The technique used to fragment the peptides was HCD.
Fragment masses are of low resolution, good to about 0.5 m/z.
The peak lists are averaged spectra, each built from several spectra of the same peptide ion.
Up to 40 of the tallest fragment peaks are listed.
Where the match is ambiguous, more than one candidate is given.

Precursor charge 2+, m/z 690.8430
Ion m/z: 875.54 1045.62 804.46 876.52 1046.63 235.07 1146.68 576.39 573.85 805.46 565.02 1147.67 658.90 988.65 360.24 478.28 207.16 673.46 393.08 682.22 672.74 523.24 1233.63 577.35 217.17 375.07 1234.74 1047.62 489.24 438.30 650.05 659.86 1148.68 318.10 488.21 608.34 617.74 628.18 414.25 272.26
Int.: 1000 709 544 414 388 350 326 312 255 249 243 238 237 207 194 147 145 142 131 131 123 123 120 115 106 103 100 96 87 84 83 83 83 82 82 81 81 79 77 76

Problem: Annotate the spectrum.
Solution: a2 207.16, b2-H2O 217.17, b2 235.07, b3-H2O 318.10, y3 360.24, b4-H2O 375.07, b4 393.08, y8++ 438.30, a5 478.28, b5-H2O 488.21, y4 489.24, y11-H2O++ 565.02, y11++ 573.85, y5 576.39, b6 577.35, y12-H2O++ 608.34, precursor-H2O++ 682.22, y7 804.46, b8 805.46, y8 875.54, y8 M+1 876.52, y9 988.65, y10 1045.62, y10 M+1 1046.63, y11 1146.68, y11 M+1 1147.67, y12 1233.63, y12 M+1 1234.74

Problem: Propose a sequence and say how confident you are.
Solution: M[Oxidation]STGLALDSEGKR [near certain]

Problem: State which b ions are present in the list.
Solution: b2, b4, b6 and b8.

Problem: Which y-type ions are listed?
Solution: y3, y4, y5, y7, y8, y9, y10, y11 and y12.

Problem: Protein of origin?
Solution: Uncharacterized protein YncE (yncE, P76116), residues 186 to 198.